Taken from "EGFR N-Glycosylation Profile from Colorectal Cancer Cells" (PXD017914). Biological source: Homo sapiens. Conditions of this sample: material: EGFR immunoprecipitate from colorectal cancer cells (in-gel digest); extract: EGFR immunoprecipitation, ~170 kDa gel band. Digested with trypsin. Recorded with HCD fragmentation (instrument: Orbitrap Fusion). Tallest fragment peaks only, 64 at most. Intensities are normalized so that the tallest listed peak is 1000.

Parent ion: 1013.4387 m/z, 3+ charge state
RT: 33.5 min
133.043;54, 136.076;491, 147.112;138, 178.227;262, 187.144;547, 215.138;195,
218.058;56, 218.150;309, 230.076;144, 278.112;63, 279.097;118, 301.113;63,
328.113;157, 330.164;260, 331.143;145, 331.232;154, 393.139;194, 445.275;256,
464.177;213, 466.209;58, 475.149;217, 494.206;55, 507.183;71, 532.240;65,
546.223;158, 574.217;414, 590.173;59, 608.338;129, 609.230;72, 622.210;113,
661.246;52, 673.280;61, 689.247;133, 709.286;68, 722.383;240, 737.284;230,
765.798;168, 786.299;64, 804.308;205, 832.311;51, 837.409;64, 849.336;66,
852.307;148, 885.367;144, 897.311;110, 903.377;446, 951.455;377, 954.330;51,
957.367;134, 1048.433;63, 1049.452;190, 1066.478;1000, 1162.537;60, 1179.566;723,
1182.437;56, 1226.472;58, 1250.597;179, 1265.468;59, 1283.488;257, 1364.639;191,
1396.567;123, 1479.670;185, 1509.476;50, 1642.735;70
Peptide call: TLDPDDM(+15.99)VYC(+57.02)GIYDNALDNDNYNLAK, secure
Chemical formula: C129H192N32O49S2; Calculated monoisotopic mass: 3037.2957 Da; Share of listed intensity explained: 83%; Backbone bonds with an ion: 20 of 25; Observed mass: 3037.294 Da
Peak annotations: {"1066.478": "y9", "1179.566": "y10", "187.144": "a2", "136.076": "Imm-Y", "903.377": "b8", "574.217": "internal-PDDM(+15.99)V", "951.455": "y8", "218.150": "y2", "330.164": "b3", "1283.488": "b11", "445.275": "y4", "722.383": "y6", "737.284": "internal-PDDM(+15.99)VY", "475.149": "internal-PDDM(+15.99)", "464.177": "internal-YDNA", "804.308": "b7", "215.138": "b2", "393.139": "internal-YDN", "1364.639": "y12", "1049.452": "y9-17", "1479.670": "y13", "1250.597": "y11", "328.113": "internal-DPD", "331.232": "y3", "331.143": "internal-C(+57.02)GI", "230.076": "internal-DN", "885.367": "b8-18", "147.112": "y1", "608.338": "y5", "1396.567": "b12", "279.097": "internal-YD", "507.183": "internal-NDNY", "1642.735": "y14", "837.409": "y7", "786.299": "b7-18", "301.113": "internal-DNA", "278.112": "internal-NY", "1048.433": "b9-18", "1162.537": "y10-17", "1265.468": "b11-18", "1226.472": "b10", "218.058": "internal-C(+57.02)G", "494.206": "internal-YC(+57.02)GI", "133.043": "Imm-C(cam)"}